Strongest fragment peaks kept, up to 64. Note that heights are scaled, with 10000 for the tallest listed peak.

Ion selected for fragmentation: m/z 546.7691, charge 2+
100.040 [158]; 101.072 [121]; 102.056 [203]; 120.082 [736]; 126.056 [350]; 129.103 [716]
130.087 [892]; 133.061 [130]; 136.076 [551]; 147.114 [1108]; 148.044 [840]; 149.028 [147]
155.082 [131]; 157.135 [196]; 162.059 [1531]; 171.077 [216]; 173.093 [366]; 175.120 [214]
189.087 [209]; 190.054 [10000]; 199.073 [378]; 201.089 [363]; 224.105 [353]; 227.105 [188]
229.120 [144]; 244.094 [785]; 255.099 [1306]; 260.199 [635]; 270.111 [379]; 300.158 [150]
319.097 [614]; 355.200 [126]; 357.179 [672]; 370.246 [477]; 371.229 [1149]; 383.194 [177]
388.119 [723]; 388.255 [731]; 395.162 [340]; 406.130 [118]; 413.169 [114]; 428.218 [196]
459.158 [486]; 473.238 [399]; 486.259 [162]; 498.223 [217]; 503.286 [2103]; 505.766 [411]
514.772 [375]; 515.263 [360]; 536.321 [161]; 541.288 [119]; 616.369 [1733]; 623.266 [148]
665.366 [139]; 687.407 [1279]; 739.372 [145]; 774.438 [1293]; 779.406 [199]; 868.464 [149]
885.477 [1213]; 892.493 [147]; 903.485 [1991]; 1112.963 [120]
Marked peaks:
  147.114 y1
  260.199 y2
  388.255 y3
  503.286 y4
  616.369 y5
  687.407 y6
  774.438 y7
  903.485 y8
  190.054 b1
  319.097 b2
  406.130 b3
  129.103 y1-H2O
  130.087 y1-NH3
  370.246 y3-H2O
  371.229 y3-NH3
  486.259 y4-NH3
  885.477 y8-H2O
  255.099 b2-CH4SO
  388.119 b3-H2O
  413.169 b4-CH4SO
  459.158 b4-H2O
  162.059 a1
  514.772 precursor-CH4SO++
  229.120 internal LD
  244.094 internal DQ
  300.158 internal ALD
  357.179 internal LDQ
  428.218 internal ALDQ
  101.072 immonium Q
  102.056 immonium E
Peptide call: [Acetyl]-M[Oxidation]ESALDQLK, secure, 99%
Elemental formula: C45H77N11O18S
Monoisotopic mass: 1091.5169 Da
Share of listed intensity explained: 78%
Bond coverage: 8 of 8
Taxon: Homo sapiens
Observed mass: 1091.524 Da
Order not fixed by the main ion series: none

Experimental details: The sample was taken from Homo sapiens. The digest was prepared with trypsin. Fragmentation technique: HCD.